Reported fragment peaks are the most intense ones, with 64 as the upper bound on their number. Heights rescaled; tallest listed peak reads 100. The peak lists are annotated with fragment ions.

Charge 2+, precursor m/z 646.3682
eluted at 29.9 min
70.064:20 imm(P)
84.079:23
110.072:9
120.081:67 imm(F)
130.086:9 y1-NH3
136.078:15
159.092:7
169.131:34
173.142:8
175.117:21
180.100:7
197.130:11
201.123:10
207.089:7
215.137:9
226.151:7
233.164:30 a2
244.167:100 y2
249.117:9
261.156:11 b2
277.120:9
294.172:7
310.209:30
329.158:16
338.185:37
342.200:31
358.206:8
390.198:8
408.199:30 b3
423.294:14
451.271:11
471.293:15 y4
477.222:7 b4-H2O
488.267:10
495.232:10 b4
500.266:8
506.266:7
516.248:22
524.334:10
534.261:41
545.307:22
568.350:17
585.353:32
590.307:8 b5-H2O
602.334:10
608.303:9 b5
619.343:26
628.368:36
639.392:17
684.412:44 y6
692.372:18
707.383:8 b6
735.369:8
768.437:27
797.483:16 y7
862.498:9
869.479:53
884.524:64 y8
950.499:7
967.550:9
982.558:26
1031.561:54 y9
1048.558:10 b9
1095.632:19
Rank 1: FLM[Oxidation]SLVNQVPK (high, 99%)
Formula: C59H98N14O16S
Share of listed intensity explained: 40%
Backbone bonds with an ion: 7 of 10
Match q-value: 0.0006
Protein match: Eukaryotic translation initiation factor 3 subunit F (EIF3F, O00303)

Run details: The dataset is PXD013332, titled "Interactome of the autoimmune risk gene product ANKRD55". Origin (species): Homo sapiens. Conditions of this sample: strain: HEK293; material: cells; genotype: overexpression of FLAG-ANKRD55 isoform 001; extract: total protein extract, FLAG immunoprecipitate; method: nanoLC-MS/MS, LTQ Orbitrap XL, DDA CID. Protease used: trypsin. Method used for fragmentation: CID.